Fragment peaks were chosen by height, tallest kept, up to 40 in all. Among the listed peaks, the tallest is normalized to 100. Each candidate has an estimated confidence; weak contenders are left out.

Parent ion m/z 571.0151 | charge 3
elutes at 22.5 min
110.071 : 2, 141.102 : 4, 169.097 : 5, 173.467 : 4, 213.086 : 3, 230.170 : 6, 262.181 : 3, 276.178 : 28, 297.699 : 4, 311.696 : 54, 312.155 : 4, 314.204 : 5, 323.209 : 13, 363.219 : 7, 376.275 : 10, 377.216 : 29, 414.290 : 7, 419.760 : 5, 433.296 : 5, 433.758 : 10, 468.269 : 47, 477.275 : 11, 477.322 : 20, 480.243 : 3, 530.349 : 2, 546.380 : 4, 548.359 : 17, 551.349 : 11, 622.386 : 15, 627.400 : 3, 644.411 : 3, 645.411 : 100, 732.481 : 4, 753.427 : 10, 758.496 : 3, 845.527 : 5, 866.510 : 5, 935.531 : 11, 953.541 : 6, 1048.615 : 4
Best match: [TMT6plex]-LAHAMLSIPATK[TMT6plex]
Assignment confidence: secure, 99%
Elemental formula: C72[13C]8H137N17[15N]2O19S | Calculated mass: 1710.0268 Da | Cleavages seen: 10 of 11 | From protein: Chorismate synthase (CTHT_0015480, G0S202) | Taxon: Chaetomium thermophilum | Observed mass: 1710.023 Da | Order not fixed by the main ion series: L1-A2
Peak assignments:
mz,ion
645.411,y4
311.696,b4(2+)
468.269,b7-18(2+)
377.216,b5(2+)
276.178,b3(2+)
477.322,y2
548.359,y3
622.386,b4
323.209,y4(2+)
551.349,b3
477.275,b7(2+)
935.531,b7-18
753.427,b5
433.758,b6(2+)
376.275,y1
414.290,b2
953.541,b7
230.170,intact tag
866.510,b6
169.097,internal-PA
314.204,y4-18(2+)
845.527,y6
141.102,internal-PA-28
1048.615,b8-18
758.496,y5
627.400,y4-18
110.071,imm. H
530.349,y3-18

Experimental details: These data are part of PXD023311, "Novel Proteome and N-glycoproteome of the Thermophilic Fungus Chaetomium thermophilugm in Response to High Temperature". This sample is of Thermochaetoides thermophila origin. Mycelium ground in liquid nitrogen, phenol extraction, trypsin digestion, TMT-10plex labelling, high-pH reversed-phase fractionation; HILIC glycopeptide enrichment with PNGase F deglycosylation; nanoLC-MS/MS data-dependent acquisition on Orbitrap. Conditions of this sample: strain: CGMCC 3.17990; material: mycelium; medium: CCM medium; time: 3 days growth; temperature: 30, 50 and 55 °C mixed in one TMT set; fraction: 16. The proteins were cleaved with trypsin. MS/MS on Q Exactive Plus, fragmentation by HCD.